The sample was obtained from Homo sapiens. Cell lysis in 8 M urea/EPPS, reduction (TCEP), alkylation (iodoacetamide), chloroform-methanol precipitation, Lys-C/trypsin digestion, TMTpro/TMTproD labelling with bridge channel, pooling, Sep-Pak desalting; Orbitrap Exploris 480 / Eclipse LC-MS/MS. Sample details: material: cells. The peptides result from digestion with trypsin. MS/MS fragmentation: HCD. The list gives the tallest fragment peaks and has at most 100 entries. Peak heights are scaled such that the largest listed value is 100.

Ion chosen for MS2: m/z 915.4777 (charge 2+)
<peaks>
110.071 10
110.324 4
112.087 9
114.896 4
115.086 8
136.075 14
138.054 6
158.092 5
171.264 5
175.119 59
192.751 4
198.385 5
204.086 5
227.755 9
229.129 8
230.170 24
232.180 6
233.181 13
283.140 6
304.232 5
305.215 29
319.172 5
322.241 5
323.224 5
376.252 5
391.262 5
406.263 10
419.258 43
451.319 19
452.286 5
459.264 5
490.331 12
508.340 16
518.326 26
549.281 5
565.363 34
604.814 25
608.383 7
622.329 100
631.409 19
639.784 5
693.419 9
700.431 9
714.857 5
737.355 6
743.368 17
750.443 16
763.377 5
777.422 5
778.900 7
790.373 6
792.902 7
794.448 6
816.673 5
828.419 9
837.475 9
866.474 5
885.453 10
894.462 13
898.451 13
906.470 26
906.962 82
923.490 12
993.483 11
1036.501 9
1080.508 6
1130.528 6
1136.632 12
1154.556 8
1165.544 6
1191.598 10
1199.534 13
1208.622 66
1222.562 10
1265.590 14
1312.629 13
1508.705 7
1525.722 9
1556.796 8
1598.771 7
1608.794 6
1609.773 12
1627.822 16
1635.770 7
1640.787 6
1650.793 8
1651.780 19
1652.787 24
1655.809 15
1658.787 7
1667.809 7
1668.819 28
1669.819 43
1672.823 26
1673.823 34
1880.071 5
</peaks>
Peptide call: (+304.21)-FRGEEGLDYGGVAR
Probability correct: 0.99
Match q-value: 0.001
Neutral mass: 1828.941 Da
Fragment annotation:
622.329 y6
906.962 prec-NH3++
1208.622 b8
175.119 y1
305.215 intact tag
906.470 prec-H2O++
604.814 b8++
743.368 b11++
136.075 Imm-Y
923.490 b5
1191.598 b8-NH3
1222.562 y12
1036.501 y10
112.087 Imm-R-NH3
828.419 b13++
229.129 y2-NH3
792.902 b12++
608.383 b2
1165.544 y11
737.355 y7
794.448 b4
459.264 y5
777.422 b4-NH3
158.092 y1-NH3
714.857 b10++
452.286 b1